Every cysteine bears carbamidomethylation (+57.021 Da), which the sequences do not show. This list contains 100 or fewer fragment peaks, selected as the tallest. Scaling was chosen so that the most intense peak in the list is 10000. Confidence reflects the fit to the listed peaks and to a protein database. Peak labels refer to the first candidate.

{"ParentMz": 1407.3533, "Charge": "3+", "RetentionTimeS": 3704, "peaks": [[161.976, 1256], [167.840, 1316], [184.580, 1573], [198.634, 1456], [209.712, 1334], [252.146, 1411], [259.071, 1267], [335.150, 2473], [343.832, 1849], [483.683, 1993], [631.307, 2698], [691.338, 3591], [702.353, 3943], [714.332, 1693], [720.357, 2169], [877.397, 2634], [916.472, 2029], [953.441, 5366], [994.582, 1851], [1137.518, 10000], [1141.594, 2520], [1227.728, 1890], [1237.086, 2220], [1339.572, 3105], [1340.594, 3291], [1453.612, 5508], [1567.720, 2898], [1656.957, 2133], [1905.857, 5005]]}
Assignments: y2 +CR at 335.150; y5 +GWI at 691.338; y7 +GE at 877.397; y9 +PY at 1137.518; y11 +SD at 1339.572; y12 +N at 1453.612; y16 at 1905.857; y16^2 at 953.441; b7 at 720.357; b9 +PV at 916.472; b6-H2O at 631.307; b7-H2O at 702.353
Peptide call: SVSDIFAPVAGVIAEVNEQLSSTPELLNSDPYGEGWICR (60%)
Precursor neutral mass: 4219.038 Da

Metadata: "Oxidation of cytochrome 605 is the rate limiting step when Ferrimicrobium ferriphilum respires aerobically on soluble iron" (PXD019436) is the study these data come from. Species: Ferrimicrobium acidiphilum DSM 19497. Sample conditions: strain: DSM 19497; material: cells. Proteins were digested with trypsin. These are HCD spectra acquired on Orbitrap Fusion.